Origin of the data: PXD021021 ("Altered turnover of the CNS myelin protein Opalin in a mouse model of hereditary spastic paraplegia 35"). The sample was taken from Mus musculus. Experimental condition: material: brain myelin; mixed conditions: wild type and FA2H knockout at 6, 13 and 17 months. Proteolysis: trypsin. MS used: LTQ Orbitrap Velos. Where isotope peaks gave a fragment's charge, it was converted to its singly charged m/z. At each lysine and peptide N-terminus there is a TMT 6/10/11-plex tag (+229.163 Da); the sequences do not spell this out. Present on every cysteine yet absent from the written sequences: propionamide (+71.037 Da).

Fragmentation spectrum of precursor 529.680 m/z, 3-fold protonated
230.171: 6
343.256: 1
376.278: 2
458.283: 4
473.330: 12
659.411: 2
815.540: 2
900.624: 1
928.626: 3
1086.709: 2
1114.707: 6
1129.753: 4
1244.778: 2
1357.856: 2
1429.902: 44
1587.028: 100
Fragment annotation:
y1 376.278
y2 473.330
y3 659.411
y5 1129.753
y6 1244.778
b1 343.256
b2 458.283
b3 815.540
b4 928.626
b5 1114.707
a5 1086.709
precursor 1587.028
tag ion 230.171
Candidate peptides:
  IDKIWPK (55%)
  LDKIWPK (45%)
These differ only by I and L, which have the same mass.
Neutral mass: 1586.018 Da